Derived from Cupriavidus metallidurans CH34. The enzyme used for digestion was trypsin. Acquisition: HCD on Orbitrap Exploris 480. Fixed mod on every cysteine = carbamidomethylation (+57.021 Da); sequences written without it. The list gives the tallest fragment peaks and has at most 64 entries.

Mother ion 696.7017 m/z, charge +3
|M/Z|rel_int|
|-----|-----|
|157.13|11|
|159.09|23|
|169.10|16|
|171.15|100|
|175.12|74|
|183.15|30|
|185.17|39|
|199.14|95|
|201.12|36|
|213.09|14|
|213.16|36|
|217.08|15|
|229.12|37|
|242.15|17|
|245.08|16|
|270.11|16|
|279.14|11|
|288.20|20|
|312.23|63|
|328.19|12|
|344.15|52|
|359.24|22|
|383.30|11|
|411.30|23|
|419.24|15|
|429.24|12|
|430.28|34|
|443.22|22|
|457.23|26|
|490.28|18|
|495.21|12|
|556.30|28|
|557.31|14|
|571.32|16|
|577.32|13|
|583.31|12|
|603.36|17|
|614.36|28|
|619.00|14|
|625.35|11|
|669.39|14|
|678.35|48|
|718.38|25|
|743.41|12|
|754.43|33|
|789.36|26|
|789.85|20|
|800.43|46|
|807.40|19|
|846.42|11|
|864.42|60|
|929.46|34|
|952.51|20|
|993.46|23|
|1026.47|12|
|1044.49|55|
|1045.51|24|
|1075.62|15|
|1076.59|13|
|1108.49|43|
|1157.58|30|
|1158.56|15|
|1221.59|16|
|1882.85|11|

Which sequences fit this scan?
{"VVLVLDDILDEGETM[+15.9949]AAIR": 0.99}

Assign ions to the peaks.
175.12 y1 | 288.20 y2 | 359.24 y3 | 430.28 y4 | 577.32 y5 | 678.35 y6 | 807.40 y7 | 864.42 y8 | 993.46 y9 | 1108.49 y10 | 1221.59 y11 | 199.14 b2 | 312.23 b3 | 411.30 b4 | 754.43 b7 | 614.36 y6-CH4SO | 743.41 y7-CH4SO | 800.43 y8-CH4SO | 846.42 y8-H2O | 929.46 y9-CH4SO | 1044.49 y10-CH4SO | 1157.58 y11-CH4SO | 171.15 a2 | 383.30 a4 | 185.17 VL-CO internal | 201.12 LD-CO internal | 213.16 VL internal | 217.08 DE-CO internal | 229.12 LD internal | 245.08 DE internal | 328.19 VLD internal | 344.15 LDD internal | 443.22 VLDD internal | 457.23 LDDI internal

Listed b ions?
b2, b3, b4 and b7.